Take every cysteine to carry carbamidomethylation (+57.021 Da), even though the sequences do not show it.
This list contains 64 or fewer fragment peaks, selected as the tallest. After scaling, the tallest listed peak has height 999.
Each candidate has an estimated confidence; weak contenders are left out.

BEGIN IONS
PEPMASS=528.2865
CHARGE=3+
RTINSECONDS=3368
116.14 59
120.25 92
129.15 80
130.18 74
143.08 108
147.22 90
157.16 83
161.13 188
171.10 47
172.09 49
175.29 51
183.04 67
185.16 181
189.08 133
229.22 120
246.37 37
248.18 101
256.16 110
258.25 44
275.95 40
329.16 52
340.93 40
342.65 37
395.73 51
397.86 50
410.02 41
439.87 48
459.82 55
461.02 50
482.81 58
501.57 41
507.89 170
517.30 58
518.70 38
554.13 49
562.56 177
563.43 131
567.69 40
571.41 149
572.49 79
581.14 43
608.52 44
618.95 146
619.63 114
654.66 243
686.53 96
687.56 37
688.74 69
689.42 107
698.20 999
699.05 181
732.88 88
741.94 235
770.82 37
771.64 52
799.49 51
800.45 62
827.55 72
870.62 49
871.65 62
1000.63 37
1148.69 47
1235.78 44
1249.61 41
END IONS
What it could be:
#1 TSSALSDRVTGLFTK: 99%
Molecular formula: C68H115N19O24
Precursor mass error: +0.9 ppm
Matched intensity: 42%
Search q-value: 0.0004
Source protein: Signal recognition particle receptor FtsY (ftsY, A0AAX3W9C2)
Measured neutral mass: 1581.838 Da
Ions assigned: 147.22 (y1 +K), 248.18 (y2 +T), 518.70 (y9^2), 562.56 (y10^2 +S), 618.95 (y11^2 +L), 654.66 (y12^2 +A), 698.20 (y13^2 +S), 189.08 (b2 +TS), 275.95 (b3 +S), 129.15 (y1-H2O), 171.10 (b2-H2O), 329.16 (b4-H2O), 800.45 (b8-H2O), 161.13 (a2), 732.88 (y14-NH3^2 or y14-H2O^2), 120.25 (immonium F)

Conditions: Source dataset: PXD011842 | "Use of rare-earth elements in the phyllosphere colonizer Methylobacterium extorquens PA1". Species of origin: Methylorubrum extorquens PA1. The sample: strain: PA1; material: bacterial cells. The sample was digested using trypsin. MS/MS on Orbitrap Fusion, fragmentation by HCD. Fragment masses are of low resolution, good to about 0.5 m/z.